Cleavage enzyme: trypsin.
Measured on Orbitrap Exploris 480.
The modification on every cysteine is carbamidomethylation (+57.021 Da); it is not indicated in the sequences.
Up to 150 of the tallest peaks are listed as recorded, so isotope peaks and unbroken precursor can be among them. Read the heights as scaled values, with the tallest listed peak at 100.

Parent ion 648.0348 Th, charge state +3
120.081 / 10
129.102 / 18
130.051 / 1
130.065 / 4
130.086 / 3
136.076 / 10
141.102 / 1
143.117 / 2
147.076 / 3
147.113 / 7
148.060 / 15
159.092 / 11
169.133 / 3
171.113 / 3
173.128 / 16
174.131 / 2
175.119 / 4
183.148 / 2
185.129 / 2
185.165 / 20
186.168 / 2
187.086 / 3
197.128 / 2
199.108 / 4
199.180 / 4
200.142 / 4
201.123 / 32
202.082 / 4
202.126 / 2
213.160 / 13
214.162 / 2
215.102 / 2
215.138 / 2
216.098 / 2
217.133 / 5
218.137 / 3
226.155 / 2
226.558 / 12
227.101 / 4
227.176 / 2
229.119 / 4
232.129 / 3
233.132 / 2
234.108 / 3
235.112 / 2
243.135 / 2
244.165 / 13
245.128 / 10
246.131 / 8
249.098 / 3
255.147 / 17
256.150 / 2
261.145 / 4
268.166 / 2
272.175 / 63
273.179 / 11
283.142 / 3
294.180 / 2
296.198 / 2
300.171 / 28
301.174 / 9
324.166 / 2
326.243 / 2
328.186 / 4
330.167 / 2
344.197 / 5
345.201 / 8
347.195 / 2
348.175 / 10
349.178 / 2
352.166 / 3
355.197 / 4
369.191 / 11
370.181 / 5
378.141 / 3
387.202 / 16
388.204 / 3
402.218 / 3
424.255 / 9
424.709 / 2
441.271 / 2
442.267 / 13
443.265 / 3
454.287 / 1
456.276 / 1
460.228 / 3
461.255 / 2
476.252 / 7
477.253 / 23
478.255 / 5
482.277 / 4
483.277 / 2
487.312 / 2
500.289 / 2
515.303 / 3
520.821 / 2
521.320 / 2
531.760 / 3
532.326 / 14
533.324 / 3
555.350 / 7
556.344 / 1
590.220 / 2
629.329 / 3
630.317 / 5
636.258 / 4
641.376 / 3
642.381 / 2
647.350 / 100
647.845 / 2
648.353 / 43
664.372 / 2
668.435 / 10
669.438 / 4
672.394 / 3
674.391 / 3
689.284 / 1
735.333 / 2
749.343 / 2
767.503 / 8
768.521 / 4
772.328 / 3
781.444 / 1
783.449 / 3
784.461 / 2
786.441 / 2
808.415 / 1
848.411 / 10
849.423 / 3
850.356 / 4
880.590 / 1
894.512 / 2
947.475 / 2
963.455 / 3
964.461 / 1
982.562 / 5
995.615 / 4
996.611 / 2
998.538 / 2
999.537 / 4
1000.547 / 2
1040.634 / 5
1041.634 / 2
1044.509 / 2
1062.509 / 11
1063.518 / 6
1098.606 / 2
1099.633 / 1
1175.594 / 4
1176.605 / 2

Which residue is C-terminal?
Lysine (K)

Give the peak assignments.
a2+ 185.17
y1-H2O+ 129.10
y4+ 442.27
y2+ 244.17
b2+ 213.16
b9+ 1062.51
y6+ 668.44
b7+ 848.41
Imm-Y 136.08
y4-H2O+ 424.26
y7+ 767.50
y5+ 555.35
y1+ 147.11
b9+ isotope 1063.52
b10+ 1175.59
y9+ 995.62
y6+ isotope 669.44
y3-NH3+ 328.19
y4+ isotope 443.27
y1-NH3+ 130.09
b9++ 531.76
a2+ isotope 186.17
y9+ isotope 996.61
DIVL internal 441.27
b7++ 424.71
b2+ isotope 214.16
y2-H2O+ 226.16
IVL internal 326.24
b8+ 947.48
b9-H2O+ 1044.51
b10+ isotope 1176.61
y8+ 880.59

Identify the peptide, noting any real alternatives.
VLKDYNDVDIVLIPTPK
Confidence: secure, 99%

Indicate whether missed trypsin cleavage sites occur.
The chain stayed uncut after K3, which makes 1.

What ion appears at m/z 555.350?
Ion: y5+. m/z: 555.350. Corresponds to the last 5 residues (IPTPK), charge 1+.

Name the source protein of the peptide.
Polymerase/histidinol phosphatase N-terminal domain-containing protein (Ferpe_0423, H9UAM0), residues 486 to 502.

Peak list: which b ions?
b2, b7, b8, b9 and b10.